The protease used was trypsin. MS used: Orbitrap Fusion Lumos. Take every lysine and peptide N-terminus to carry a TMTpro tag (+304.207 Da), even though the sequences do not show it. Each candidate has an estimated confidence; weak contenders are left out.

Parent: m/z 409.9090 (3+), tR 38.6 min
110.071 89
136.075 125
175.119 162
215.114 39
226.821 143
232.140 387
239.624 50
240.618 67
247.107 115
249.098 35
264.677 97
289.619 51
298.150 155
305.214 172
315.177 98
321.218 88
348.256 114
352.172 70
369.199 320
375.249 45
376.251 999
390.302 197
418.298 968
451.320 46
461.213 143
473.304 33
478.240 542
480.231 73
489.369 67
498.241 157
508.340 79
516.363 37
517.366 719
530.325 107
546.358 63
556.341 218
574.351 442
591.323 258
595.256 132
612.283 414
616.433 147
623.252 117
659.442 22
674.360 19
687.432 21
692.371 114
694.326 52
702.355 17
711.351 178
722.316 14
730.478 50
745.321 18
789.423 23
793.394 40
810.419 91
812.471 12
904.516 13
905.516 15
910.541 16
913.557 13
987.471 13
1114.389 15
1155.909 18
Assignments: y1 +R = 175.119; y2 +G = 232.140; y3 +H = 369.199; y4 +E = 498.241; y5 +N = 612.283; y6 +V = 711.351; y7 +V = 810.419; b1 +L = 418.298; b2 +V = 517.366; b3 +V = 616.433; b4 +N = 730.478; y2-NH3 = 215.114; y3-NH3 = 352.172; y4-H2O = 480.231; y4-H2O++ = 240.618; y5-NH3 = 595.256; y6-NH3 = 694.326; y7-NH3 = 793.394; a1 = 390.302; a2 = 489.369; immonium H = 110.071; tag ion = 305.214
Hits: {"LVVNEHGR": "almost certain, 99%"}
Elemental formula: C47[13C]7H91N15[15N]2O15
Precursor mass error: -0.4 ppm
Explained intensity: 50%
Cleavages seen: 7 of 7
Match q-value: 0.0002